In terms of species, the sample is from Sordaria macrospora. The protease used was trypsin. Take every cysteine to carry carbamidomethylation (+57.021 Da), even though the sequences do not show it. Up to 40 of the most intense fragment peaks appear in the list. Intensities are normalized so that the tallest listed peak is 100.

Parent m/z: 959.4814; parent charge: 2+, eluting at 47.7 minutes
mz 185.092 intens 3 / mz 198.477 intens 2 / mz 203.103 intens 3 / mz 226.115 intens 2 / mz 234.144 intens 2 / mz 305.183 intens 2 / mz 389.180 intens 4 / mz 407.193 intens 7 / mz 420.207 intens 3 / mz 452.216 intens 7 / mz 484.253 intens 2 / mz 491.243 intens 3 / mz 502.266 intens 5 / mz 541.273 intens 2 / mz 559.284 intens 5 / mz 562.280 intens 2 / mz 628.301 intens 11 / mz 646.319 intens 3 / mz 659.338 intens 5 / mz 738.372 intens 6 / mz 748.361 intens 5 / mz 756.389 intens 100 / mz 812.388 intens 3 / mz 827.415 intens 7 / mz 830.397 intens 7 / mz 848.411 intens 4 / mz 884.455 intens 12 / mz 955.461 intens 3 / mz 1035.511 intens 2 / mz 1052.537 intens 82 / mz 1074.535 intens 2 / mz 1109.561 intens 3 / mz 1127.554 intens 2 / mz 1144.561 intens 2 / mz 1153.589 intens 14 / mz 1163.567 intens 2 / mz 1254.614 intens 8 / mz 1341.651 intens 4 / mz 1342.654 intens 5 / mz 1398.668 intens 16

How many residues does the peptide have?
Peptide length = 21 residues.

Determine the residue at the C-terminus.
Lysine, symbol K.

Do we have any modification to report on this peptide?
None to report.

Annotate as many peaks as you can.
| m/z | ion |
|---|---|
| 234.144 | y2 +SK |
| 305.183 | y3 +A |
| 420.207 | y4 +D |
| 491.243 | y5 +A |
| 562.280 | y6 +A |
| 659.338 | y7 +P |
| 756.389 | y8 +P |
| 827.415 | y9 +A |
| 884.455 | y10 +G |
| 1052.537 | y12 +PA |
| 1153.589 | y13 +T |
| 1254.614 | y14 +T |
| 1341.651 | y15 +S |
| 1398.668 | y16 +G |
| 203.103 | b2 +TT |
| 407.193 | b4 +FG |
| 738.372 | y8-18 |
| 1035.511 | y12-17 |
| 185.092 | b2-18 |
| 389.180 | b4-18 |
| 502.266 | b5-18 |
| 559.284 | b6-18 |
| 646.319 | b7-18 |
| 848.411 | b9-18 |
| 1144.561 | b13-18 |
| 452.216 | PPAAD internal |
| 1342.654 | y15 iso1 |

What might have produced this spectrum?
TTFGLGSTTPAGAPPAADASK (99%)